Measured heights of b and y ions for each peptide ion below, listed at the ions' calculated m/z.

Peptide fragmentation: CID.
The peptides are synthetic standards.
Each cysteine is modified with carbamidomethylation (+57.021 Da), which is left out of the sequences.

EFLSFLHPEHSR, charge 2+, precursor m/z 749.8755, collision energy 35
262.151/2 [y2]
277.118/3 [b2]
381.686/3 [y6++]
390.202/2 [b3]
399.210/9 [y3]
437.727/1 [b7++]
438.228/1 [y7++]
477.234/2 [b4]
486.253/1 [b8++]
511.762/3 [y8++]
528.253/4 [y4]
550.774/1 [b9++]
555.278/12 [y9++]
611.820/12 [y10++]
619.304/1 [b10++]
624.303/4 [b5]
625.305/100 [y5]
662.820/1 [b11++]
685.354/5 [y11++]
737.387/3 [b6]
762.364/48 [y6]
874.446/31 [b7]
875.448/32 [y7]
971.499/1 [b8]
1022.517/10 [y8]
1100.541/4 [b9]
1109.549/10 [y9]
1222.633/2 [y10]
1237.600/3 [b10]
1324.632/1 [b11]
1369.701/1 [y11]

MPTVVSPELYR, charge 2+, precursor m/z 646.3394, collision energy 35
229.101/3 [b2]
330.148/10 [b3]
338.182/2 [y2]
339.184/3 [y5++]
429.217/15 [b4]
432.235/1 [y7++]
451.266/4 [y3]
528.285/20 [b5]
532.293/3 [y9++]
580.819/55 [y10++]
615.317/12 [b6]
677.362/40 [y5]
712.370/1 [b7]
764.394/92 [y6]
841.412/2 [b8]
863.462/100 [y7]
954.496/1 [b9]
962.531/19 [y8]
1063.578/21 [y9]
1117.560/1 [b10]
1160.631/5 [y10]

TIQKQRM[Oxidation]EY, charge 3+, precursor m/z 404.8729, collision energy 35
182.081/2 [y1]
215.139/11 [b2]
300.179/1 [b5++]
311.124/10 [y2]
343.198/1 [b3]
371.663/1 [y5++]
378.230/2 [b6++]
435.711/2 [y6++]
451.747/1 [b7++]
499.740/100 [y7++]
516.269/9 [b8++]
742.319/1 [y5]

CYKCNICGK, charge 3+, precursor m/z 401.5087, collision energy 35
147.113/8 [y1]
182.586/1 [y3++]
204.134/4 [y2]
239.128/4 [y4++]
296.150/8 [y5++]
306.617/4 [b4++]
324.101/100 [b2]
363.639/6 [b5++]
364.165/55 [y3]
376.165/10 [y6++]
420.181/4 [b6++]
440.212/18 [y7++]
452.196/3 [b3]
477.249/13 [y4]
500.196/4 [b7++]
521.744/10 [y8++]
528.707/28 [b8++]
591.292/3 [y5]
612.227/2 [b4]
726.270/7 [b5]
751.323/1 [y6]
839.354/1 [b6]

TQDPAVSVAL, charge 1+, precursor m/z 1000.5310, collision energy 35
302.207/1 [y3]
345.140/2 [b3]
389.239/1 [y4]
442.193/1 [b4]
488.308/1 [y5]
513.230/6 [b5]
559.345/1 [y6]
612.299/39 [b6]
656.398/18 [y7]
699.331/15 [b7]
771.425/5 [y8]
798.399/100 [b8]
869.436/52 [b9]
899.483/1 [y9]

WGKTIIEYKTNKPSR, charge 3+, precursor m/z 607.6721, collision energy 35
175.119/1 [y1]
237.129/1 [b4++]
244.108/2 [b2]
244.153/2 [y4++]
262.151/1 [y2]
301.174/1 [y5++]
350.213/1 [b6++]
351.698/6 [y6++]
359.204/15 [y3]
372.203/4 [b3]
414.734/1 [b7++]
415.746/7 [y7++]
473.251/5 [b4]
487.299/8 [y4]
496.266/1 [b8++]
560.313/3 [b9++]
561.799/6 [y9++]
586.335/6 [b5]
601.342/5 [y5]
610.837/1 [b10++]
618.341/27 [y10++]
667.859/2 [b11++]
674.883/36 [y11++]
699.419/5 [b6]
702.389/39 [y6]
725.407/100 [y12++]
731.906/7 [b12++]
780.433/4 [b13++]
789.454/22 [y13++]
817.965/57 [y14++]
823.949/18 [b14++]
828.461/17 [b7]
830.484/7 [y7]
991.525/6 [b8]
993.548/5 [y8]
1119.620/4 [b9]
1122.590/2 [y9]
1220.667/1 [b10]
1235.674/1 [y10]
1334.710/1 [b11]
1348.758/1 [y11]
1449.806/1 [y12]
1462.805/1 [b12]

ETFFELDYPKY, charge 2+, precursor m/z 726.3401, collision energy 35
231.098/2 [b2]
310.176/15 [y2]
343.163/1 [y5++]
378.166/4 [b3]
399.705/1 [y6++]
407.229/100 [y3]
464.227/1 [y7++]
525.234/4 [b4]
537.761/5 [y8++]
570.292/69 [y4]
611.295/21 [y9++]
654.277/9 [b5]
661.819/1 [y10++]
685.319/55 [y5]
767.361/9 [b6]
798.403/62 [y6]
882.388/26 [b7]
927.446/50 [y7]
1045.451/42 [b8]
1074.514/27 [y8]
1142.504/4 [b9]
1221.583/17 [y9]
1270.599/4 [b10]
1322.630/1 [y10]

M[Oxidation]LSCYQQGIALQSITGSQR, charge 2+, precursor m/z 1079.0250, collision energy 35
348.159/1 [b3]
390.210/1 [y3]
447.231/3 [y4]
495.272/1 [y9++]
508.189/2 [b4]
548.279/9 [y5]
587.333/2 [y11++]
661.363/23 [y6]
671.253/8 [b5]
748.395/42 [y7]
799.311/11 [b6]
825.434/4 [y15++]
876.453/5 [y8]
905.449/10 [y16++]
927.370/9 [b7]
948.965/20 [y17++]
984.391/100 [b8]
989.537/11 [y9]
1005.507/15 [y18++]
1060.575/100 [y10]
1097.475/2 [b9]
1168.513/3 [b10]
1173.659/74 [y11]
1230.680/7 [y12]
1281.597/3 [b11]
1358.739/3 [y13]
1409.655/27 [b12]
1486.797/2 [y14]
1496.687/13 [b13]
1609.771/2 [b14]
1649.861/3 [y15]
1710.819/1 [b15]
1767.840/2 [b16]
1809.891/3 [y16]
1854.872/1 [b17]
1982.931/9 [b18]

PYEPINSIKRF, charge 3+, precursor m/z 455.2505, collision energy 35
166.086/16 [y1]
225.645/1 [y3++]
261.123/24 [b2]
282.187/2 [y4++]
322.187/5 [y2]
325.703/6 [y5++]
382.724/13 [y6++]
390.166/21 [b3]
439.266/6 [y7++]
450.282/9 [y3]
487.219/5 [b4]
487.793/86 [y8++]
552.314/100 [y9++]
563.366/5 [y4]
600.303/18 [b5]
633.846/72 [y10++]
650.398/8 [y5]
714.346/2 [b6]
764.441/7 [y6]
801.378/1 [b7]
877.525/1 [y7]
914.462/1 [b8]
974.578/4 [y8]

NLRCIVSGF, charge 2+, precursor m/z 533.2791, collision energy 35
166.086/30 [y1]
223.108/23 [y2]
228.134/3 [b2]
310.140/46 [y3]
329.179/1 [b5++]
378.713/5 [b6++]
384.235/8 [b3]
409.208/21 [y4]
422.229/9 [b7++]
450.740/44 [b8++]
476.258/5 [y8++]
522.292/5 [y5]
544.266/3 [b4]
657.350/29 [b5]
682.323/5 [y6]
756.419/100 [b6]
838.424/12 [y7]
843.451/31 [b7]
900.472/21 [b8]
951.508/1 [y8]

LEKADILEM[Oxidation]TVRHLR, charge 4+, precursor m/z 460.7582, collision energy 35
175.119/3 [y1]
186.118/1 [b3++]
194.459/1 [y4+++]
213.135/1 [y3++]
227.482/1 [y5+++]
243.134/7 [b2]
261.165/1 [y6+++]
279.150/7 [b5++]
288.203/1 [y2]
291.185/1 [y4++]
310.176/1 [y7+++]
335.692/8 [b6++]
340.719/2 [y5++]
353.191/4 [y8+++]
371.229/1 [b3]
390.885/39 [y9+++]
391.243/39 [y6++]
392.234/9 [b7++]
425.262/3 [y3]
428.580/8 [y10+++]
442.266/12 [b4]
456.755/1 [b8++]
464.761/4 [y7++]
466.922/1 [y11+++]
472.590/1 [b12+++]
490.601/1 [y12+++]
518.277/1 [b13+++]
529.282/100 [y8++]
530.273/62 [b9++]
533.300/45 [y13+++]
555.971/1 [b14+++]
557.293/12 [b5]
581.363/4 [y4]
585.824/43 [y9++]
630.331/1 [b11++]
642.366/10 [y10++]
670.377/31 [b6]
680.431/1 [y5]
699.880/2 [y11++]
708.382/1 [b12++]
735.398/5 [y12++]
776.911/1 [b13++]
781.479/1 [y6]
783.461/3 [b7]
799.446/2 [y13++]
833.453/1 [b14++]
863.967/1 [y14++]
912.504/1 [b8]
928.515/1 [y7]
1059.539/1 [b9]

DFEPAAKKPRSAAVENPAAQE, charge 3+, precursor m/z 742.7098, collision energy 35
263.103/4 [b2]
276.119/7 [y2]
347.156/3 [y3]
380.187/1 [b7++]
392.145/6 [b3]
418.193/2 [y4]
489.198/2 [b4]
515.246/9 [y5]
560.235/7 [b5]
570.812/6 [b10++]
614.328/7 [b11++]
621.807/10 [y12++]
629.289/6 [y6]
631.272/5 [b6]
649.846/18 [b12++]
670.334/13 [y13++]
685.365/38 [b13++]
734.381/53 [y14++]
734.899/4 [b14++]
758.332/3 [y7]
759.367/4 [b7]
798.429/10 [y15++]
799.420/13 [b15++]
856.442/48 [b16++]
857.400/8 [y8]
869.466/8 [y17++]
887.462/4 [b8]
917.992/28 [y18++]
928.437/4 [y9]
940.487/43 [b18++]
976.005/100 [b19++]
982.513/6 [y19++]
984.515/6 [b9]
999.474/5 [y10]
1040.035/16 [b20++]
1086.506/2 [y11]
1140.616/1 [b10]
1227.648/1 [b11]
1242.607/1 [y12]
1369.722/1 [b13]
1597.833/1 [b15]

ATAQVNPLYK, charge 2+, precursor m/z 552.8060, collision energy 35
173.092/8 [b2]
244.129/2 [b3]
310.176/17 [y2]
317.682/1 [y5++]
367.216/1 [y6++]
372.188/17 [b4]
423.260/3 [y3]
431.245/13 [y7++]
466.764/98 [y8++]
471.256/31 [b5]
517.287/14 [y9++]
520.313/39 [y4]
585.299/15 [b6]
634.356/100 [y5]
682.352/1 [b7]
733.424/89 [y6]
795.436/11 [b8]
861.483/31 [y7]
932.520/32 [y8]
958.499/17 [b9]
1033.568/1 [y9]